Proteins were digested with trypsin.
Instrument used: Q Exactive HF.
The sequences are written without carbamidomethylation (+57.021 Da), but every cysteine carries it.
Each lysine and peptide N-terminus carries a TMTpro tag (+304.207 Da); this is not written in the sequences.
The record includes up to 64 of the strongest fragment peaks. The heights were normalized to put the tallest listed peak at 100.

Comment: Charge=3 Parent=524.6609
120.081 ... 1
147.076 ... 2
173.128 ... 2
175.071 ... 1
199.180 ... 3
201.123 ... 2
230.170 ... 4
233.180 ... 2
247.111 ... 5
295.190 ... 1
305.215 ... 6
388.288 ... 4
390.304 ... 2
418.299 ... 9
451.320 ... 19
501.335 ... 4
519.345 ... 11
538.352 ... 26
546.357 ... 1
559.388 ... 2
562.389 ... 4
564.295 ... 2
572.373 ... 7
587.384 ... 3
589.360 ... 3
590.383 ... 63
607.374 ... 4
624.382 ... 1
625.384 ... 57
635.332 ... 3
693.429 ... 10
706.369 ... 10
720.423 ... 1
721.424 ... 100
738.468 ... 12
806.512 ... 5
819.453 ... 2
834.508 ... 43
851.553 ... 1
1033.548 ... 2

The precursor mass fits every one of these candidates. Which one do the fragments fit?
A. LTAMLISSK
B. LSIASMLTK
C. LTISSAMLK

It is A, LTAMLISSK.

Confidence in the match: very high
Assigned peaks: [(147.076, "int. SS-CO"), (173.128, "int. IS-CO"), (175.071, "int. SS"), (201.123, "int. IS"), (305.215, "intact tag"), (390.304, "a(1)+"), (418.299, "b(1)+"), (451.320, "y(1)+"), (501.335, "b(2)-H2O+"), (519.345, "b(2)+"), (538.352, "y(2)+"), (562.389, "a(3)+"), (572.373, "b(3)-H2O+"), (590.383, "b(3)+"), (607.374, "y(3)-H2O+"), (625.384, "y(3)+"), (693.429, "a(4)+"), (721.424, "b(4)+"), (738.468, "y(4)+"), (806.512, "a(5)+"), (834.508, "b(5)+"), (851.553, "y(5)+")]